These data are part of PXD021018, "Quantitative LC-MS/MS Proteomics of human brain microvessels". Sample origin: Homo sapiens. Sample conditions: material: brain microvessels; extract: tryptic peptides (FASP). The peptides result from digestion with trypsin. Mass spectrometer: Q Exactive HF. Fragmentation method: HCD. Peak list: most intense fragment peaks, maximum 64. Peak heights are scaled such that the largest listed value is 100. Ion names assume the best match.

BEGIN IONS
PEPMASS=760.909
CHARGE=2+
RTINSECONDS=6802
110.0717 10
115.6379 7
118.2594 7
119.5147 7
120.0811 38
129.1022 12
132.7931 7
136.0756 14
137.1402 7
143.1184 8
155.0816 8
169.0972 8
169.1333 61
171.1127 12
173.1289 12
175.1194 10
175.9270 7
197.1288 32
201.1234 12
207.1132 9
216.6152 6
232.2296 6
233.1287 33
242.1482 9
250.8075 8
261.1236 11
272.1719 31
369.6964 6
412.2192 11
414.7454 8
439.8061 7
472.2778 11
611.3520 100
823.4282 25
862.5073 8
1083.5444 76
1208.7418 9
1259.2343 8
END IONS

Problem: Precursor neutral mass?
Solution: By the relation M = (m/z − 1.00728) × 2, M is 1519.803 Da.

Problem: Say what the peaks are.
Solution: 136.0756 -> Y immonium, 143.1184 -> a2, 169.0972 -> int AP, 169.1333 -> int PV-CO, 171.1127 -> b2, 175.1194 -> y1, 197.1288 -> int PV, 233.1287 -> int PY-CO, 242.1482 -> b3, 261.1236 -> int PY, 272.1719 -> y2, 412.2192 -> y7++, 611.3520 -> y5, 823.4282 -> y7, 1083.5444 -> y9

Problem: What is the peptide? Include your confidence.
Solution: LGAPVPYPDPLEPR [0.99]